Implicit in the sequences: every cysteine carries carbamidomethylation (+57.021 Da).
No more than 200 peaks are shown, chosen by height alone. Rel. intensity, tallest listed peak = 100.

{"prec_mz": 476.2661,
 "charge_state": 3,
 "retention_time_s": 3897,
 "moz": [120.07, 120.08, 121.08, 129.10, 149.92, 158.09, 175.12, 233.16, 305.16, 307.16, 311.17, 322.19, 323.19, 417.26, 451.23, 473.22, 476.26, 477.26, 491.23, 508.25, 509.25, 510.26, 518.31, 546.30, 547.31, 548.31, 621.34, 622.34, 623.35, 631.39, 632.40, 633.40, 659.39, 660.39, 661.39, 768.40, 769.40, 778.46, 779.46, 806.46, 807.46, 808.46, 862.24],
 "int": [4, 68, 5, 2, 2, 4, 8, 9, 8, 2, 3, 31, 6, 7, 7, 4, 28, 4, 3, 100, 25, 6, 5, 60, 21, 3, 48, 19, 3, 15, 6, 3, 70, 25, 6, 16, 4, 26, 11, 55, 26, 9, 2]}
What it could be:
#1 RFLELFLGEFR - almost certain
Modified residues: none
Formula: C69H103N17O16
Calculated mass: 1425.7769 Da
Bond coverage: 8 of 10
Protein's organism: Homo sapiens
Measured neutral mass: 1425.776 Da
Order not shown by the fragments: R1-L3
Marked peaks: 120.08 Imm-F, 121.08 Imm-F+i, 158.09 y1-NH3, 175.12 y1, 305.16 y2-NH3, 311.17 y5²⁺, 322.19 y2, 323.19 y2+i, 417.26 b3, 451.23 y3, 476.26 parent³⁺, 491.23 y4-NH3, 508.25 y4, 509.25 y4+i, 510.26 y4+2i, 518.31 a4, 546.30 b4, 547.31 b4+i, 548.31 b4+2i, 621.34 y5, 622.34 y5+i, 623.35 y5+2i, 631.39 a5, 632.40 a5+i, 633.40 a5+2i, 659.39 b5, 660.39 b5+i, 661.39 b5+2i, 768.40 y6, 778.46 a6, 779.46 a6+i, 806.46 b6, 807.46 b6+i, 808.46 b6+2i

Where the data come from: Derived from Homo sapiens. Recorded for this sample: strain: HAP1; material: cells; genotype: ADO knockout, transfected with JUNB-FLAG plasmid; health: chronic myelogenous leukemia derived cell line; treatment: non-targeting control siRNA; dose: 25 nM siRNA; medium: IMDM; extract: JUNB-FLAG immunoprecipitation (Flag-Trap), Arg-C digest. Instrument used: Orbitrap Eclipse. Fragmentation used: HCD.